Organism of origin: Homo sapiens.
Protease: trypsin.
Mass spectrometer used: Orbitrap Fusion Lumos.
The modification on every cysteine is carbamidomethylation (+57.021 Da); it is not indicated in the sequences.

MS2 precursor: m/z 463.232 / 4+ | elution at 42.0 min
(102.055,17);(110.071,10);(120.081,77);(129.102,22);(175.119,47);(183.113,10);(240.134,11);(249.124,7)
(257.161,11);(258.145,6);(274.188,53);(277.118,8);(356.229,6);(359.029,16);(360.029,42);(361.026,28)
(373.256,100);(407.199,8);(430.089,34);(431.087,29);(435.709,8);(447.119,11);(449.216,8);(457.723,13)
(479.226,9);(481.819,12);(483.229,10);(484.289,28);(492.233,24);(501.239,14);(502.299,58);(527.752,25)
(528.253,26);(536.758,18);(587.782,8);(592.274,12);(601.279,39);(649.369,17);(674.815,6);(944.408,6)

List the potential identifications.
KEGVDFHTSAEFEVVR (99%)

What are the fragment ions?
175.119 [y1] | 274.188 [y2] | 373.256 [y3] | 502.299 [y4] | 649.369 [y5] | 258.145 [b2] | 407.199 [b7++] | 457.723 [b8++] | 501.239 [b9++] | 536.758 [b10++] | 601.279 [b11++] | 674.815 [b12++] | 257.161 [y2-NH3] | 356.229 [y3-NH3] | 484.289 [y4-H2O] | 240.134 [b2-H2O] | 492.233 [b9-H2O++] | 527.752 [b10-H2O++] | 592.274 [b11-H2O++] | 249.124 [internal-EF-CO] | 277.118 [internal-EF] | 102.055 [imm E] | 110.071 [imm H] | 120.081 [imm F] | 528.253 [b10-H2O++ isotope]

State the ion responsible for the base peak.
Identity of m/z 373.256: y3 - the last 3 residues (VVR), charge 1+.

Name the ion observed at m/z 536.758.
That peak, m/z 536.758, is b10++: the first 10 residues (KEGVDFHTSA), charge 2+.